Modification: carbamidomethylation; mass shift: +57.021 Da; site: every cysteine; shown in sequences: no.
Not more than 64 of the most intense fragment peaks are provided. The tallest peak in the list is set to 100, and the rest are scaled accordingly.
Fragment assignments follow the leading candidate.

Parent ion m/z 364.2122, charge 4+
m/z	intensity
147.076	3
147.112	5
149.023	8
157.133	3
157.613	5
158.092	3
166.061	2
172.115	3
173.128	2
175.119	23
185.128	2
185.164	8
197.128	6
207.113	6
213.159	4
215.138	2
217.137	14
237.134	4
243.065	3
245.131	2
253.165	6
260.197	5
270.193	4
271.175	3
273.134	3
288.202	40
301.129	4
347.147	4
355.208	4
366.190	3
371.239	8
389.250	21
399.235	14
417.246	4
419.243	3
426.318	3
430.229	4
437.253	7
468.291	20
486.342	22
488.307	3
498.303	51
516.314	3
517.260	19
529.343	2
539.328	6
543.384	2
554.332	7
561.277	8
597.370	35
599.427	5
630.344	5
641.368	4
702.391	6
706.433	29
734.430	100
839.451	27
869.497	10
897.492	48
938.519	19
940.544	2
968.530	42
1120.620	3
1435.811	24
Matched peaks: {"158.092": "y1-NH3", "175.119": "y1", "197.128": "TI-H2O internal", "215.138": "TI internal", "237.134": "VH internal", "253.165": "b2-NH3", "270.193": "b2", "271.175": "y2-NH3", "273.134": "HY-CO internal", "288.202": "y2", "301.129": "HY internal", "371.239": "y3-H2O", "389.250": "y3", "468.291": "y4-H2O", "498.303": "b4", "539.328": "y5-H2O", "597.370": "b5", "702.391": "y6-H2O", "706.433": "a6", "734.430": "b6", "839.451": "y7-H2O", "869.497": "a7", "897.492": "b7", "938.519": "y8-H2O", "968.530": "b8"}
Candidate: LRLDVHYAPTIR
Match confidence: confident, 99%
PTMs: none
Calculated mass: 1452.8201 Da
Intensity explained: 69%
Bond coverage: 9 of 11
Taxon: Homo sapiens
Neutral mass: 1452.820 Da
Order not shown by the fragments: L1-R2, L3-D4

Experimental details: The sample is from Homo sapiens. Sample details: material: kidney glomeruli (laser-microdissected, FFPE biopsy); clinical group: membranous nephropathy. The digesting enzyme was trypsin. The instrument in this experiment was Q Exactive.